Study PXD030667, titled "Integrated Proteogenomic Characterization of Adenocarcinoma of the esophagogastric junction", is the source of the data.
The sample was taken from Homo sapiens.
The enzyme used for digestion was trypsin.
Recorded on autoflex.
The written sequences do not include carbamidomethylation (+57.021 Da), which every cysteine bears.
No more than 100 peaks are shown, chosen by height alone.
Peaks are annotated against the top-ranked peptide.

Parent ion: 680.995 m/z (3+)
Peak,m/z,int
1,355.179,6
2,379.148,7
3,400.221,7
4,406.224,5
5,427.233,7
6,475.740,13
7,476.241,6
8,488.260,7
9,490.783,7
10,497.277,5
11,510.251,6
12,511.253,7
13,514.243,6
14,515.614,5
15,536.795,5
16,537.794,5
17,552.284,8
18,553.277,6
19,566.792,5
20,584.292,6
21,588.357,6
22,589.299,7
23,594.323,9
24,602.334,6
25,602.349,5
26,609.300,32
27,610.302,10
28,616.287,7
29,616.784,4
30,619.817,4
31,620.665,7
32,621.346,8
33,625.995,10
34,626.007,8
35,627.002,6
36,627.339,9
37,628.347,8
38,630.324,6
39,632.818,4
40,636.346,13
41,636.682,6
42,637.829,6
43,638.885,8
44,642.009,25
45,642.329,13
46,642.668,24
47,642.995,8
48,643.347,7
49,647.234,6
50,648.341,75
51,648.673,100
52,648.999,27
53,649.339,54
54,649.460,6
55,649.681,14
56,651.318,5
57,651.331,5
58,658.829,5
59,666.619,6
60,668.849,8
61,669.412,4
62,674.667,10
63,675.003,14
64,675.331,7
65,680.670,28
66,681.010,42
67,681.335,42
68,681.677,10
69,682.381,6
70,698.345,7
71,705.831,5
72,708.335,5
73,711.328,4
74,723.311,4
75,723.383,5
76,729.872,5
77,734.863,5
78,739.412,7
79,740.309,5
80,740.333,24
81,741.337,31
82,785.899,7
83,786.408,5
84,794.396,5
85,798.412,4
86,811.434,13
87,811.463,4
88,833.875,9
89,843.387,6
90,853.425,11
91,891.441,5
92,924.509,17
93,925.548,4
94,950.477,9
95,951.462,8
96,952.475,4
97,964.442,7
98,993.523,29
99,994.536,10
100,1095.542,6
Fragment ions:
552.284,y5
609.300,y6
740.333,y7
853.425,y8
950.477,y9
475.740,y9++
843.387,y16++
964.442,y19++
627.339,b7
811.434,b9
406.224,b9++
924.509,b10
651.331,b13++
723.311,y7-NH3
510.251,y10-H3PO4++
566.792,y11-H3PO4++
658.829,y13-H3PO4++
794.396,b9-NH3
993.523,b11-H3PO4
497.277,b11-H3PO4++
602.334,b13-H3PO4++
642.329,b13-H2O++
708.335,b14-NH3++
798.412,b17-H3PO4++
648.341,p-H3PO4+++
675.003,p-H2O+++
400.221,internal KPSS
476.241,y9++ isotope
610.302,y6 isotope
628.347,b7 isotope
648.673,p-H3PO4+++ isotope
Putative peptide: LGGKPSSPSLS[+79.9663]PLMGFGSNK [99%]
Modifications: phosphorylation on S11 | Calculated mass: 2039.9751 Da | Cleavages seen: 10 of 19 | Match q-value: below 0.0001 | Species: Homo sapiens | Residues the ladder does not order: G2-K4, P5-S7, P8-S9, F16-K20